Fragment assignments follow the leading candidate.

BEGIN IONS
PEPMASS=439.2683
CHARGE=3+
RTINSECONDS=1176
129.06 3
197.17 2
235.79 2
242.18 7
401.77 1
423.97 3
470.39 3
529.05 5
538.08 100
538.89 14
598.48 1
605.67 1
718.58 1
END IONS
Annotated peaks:
718.58  y6
538.08  y9(2+)
242.18  b2
598.48  b5
529.05  y9-H2O(2+)
Top hit: LKPMKTFPVVR
P(correct): 0.90
Mods: none
Theoretical neutral mass: 1314.7846 Da
Cleavages seen: 2 of 10
Measured neutral mass: 1314.783 Da
Residues whose order the peaks leave open: L1-K2, P3-K5, T6-R11

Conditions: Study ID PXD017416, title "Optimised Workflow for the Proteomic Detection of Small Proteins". The sample was prepared from Bacillus subtilis subsp. subtilis str. 168. The sample: strain: 168 trp+; material: cells (intracellular proteins); extract: Arg-C digest; method: LTQ Orbitrap Elite, CID. The peptide ions were fragmented by CID. Fragments were measured at unit resolution, so match them within 0.5 m/z.